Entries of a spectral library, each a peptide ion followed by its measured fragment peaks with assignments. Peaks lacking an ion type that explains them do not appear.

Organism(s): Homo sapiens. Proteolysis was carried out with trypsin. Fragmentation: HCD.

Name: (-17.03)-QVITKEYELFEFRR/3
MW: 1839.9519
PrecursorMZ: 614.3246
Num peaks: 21
120.080 14 immonium F
136.075 16 immonium Y
175.118 21 y1
183.112 15 a2
324.192 8 b3
425.240 12 b4
434.242 15 y6^2
478.288 4 y3
506.595 22 y11^3
544.288 15 b9^2
580.297 33 y8^2
608.325 11 parent-18^3
635.813 10 y9-18^2
644.817 68 y9^2
708.864 61 y10^2
737.375 14 y5-17
750.389 4 y11-18^2
750.882 9 y11-17^2
759.389 100 y11^2
815.932 15 y12^2
816.431 19 y12^2 isotope
Certainty: firm, 99%

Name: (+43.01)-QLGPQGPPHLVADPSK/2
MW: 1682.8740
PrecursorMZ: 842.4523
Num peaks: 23
129.103 4 y1-18
144.078 4 a1
147.114 4 y1
172.073 30 b1
226.121 11 internal PQ
234.147 5 y2
268.131 4 b2-17
283.141 6 internal GPQ
285.157 7 b2
313.189 6 y3-18
325.157 5 b3-17
331.200 100 y3
342.179 11 b3
517.261 8 y5
671.865 26 y13^2
700.379 36 y14^2
756.913 20 y15^2
757.416 32 y15^2 isotope
833.921 9 parent-17^2
1060.593 35 y10
1117.608 30 y11
1353.694 6 b13
1399.736 17 y14
Certainty: firm, 98%